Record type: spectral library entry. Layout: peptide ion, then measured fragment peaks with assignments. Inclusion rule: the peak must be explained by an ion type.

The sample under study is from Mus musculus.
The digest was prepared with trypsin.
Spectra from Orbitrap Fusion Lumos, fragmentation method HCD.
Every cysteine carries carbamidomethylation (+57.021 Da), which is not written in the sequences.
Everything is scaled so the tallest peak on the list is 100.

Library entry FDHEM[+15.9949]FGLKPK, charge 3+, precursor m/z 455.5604
-----
pic 120.0808 / 100 [F immonium]
pic 129.1023 / 59 [y1-H2O]
pic 130.0862 / 10 [y1-NH3]
pic 147.1129 / 22 [y1]
pic 226.1541 / 23 [y2-H2O]
pic 235.1088 / 8 [a2]
pic 244.1654 / 62 [y2]
pic 253.0925 / 18 [int(DH)]
pic 267.1106 / 7 [int(HE)]
pic 372.2622 / 13 [y3]
pic 400.1620 / 8 [b3]
pic 434.2263 / 14 [precursor-CH4SO+++]
pic 485.3457 / 11 [y4]
pic 529.1989 / 10 [b4]
pic 542.3629 / 25 [y5]
pic 577.3045 / 10 [y10-CH4SO++]
pic 609.3045 / 10 [y10++]
pic 612.2400 / 7 [b5-CH4SO]
pic 676.2399 / 14 [b5]
pic 689.4400 / 8 [y6]
-----
Chance of being right: 99%

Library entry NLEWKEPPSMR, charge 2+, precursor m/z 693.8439
-----
pic 200.1395 / 26 [a2]
pic 228.1337 / 42 [b2]
pic 357.1763 / 29 [b3]
pic 587.2974 / 100 [y5]
pic 684.8361 / 14 [precursor-H2O++]
pic 685.3312 / 22 [precursor-NH3++]
pic 716.3374 / 46 [y6]
pic 800.3975 / 18 [b6]
pic 844.4380 / 30 [y7]
pic 1030.5173 / 38 [y8]
pic 1159.5660 / 24 [y9]
-----
Chance of being right: 99%

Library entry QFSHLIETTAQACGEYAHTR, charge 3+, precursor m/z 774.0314
-----
pic 200.1031 / 17 [int(AQ)]
pic 276.1670 / 22 [y2]
pic 413.2246 / 22 [y3]
pic 484.2633 / 25 [y4]
pic 497.2149 / 22 [y8++]
pic 520.2640 / 20 [b9-H2O++]
pic 588.2532 / 15 [y10-NH3++]
pic 596.2874 / 17 [b5-NH3]
pic 628.8165 / 12 [b11++]
pic 647.3283 / 37 [y5]
pic 708.3799 / 12 [b6-H2O]
pic 709.3695 / 12 [b6-NH3]
pic 726.3904 / 17 [b6]
pic 768.0298 / 13 [precursor-H2O+++]
pic 768.3623 / 24 [precursor-NH3+++]
pic 776.3754 / 11 [y6]
pic 833.3881 / 72 [y7]
pic 838.4191 / 12 [b7-NH3]
pic 855.4387 / 14 [b7]
pic 956.4720 / 12 [b8]
pic 993.4186 / 100 [y8]
pic 1064.4551 / 80 [y9]
pic 1110.5522 / 15 [b10-H2O]
pic 1128.5599 / 16 [b10]
pic 1192.5172 / 29 [y10]
-----
Chance of being right: 99%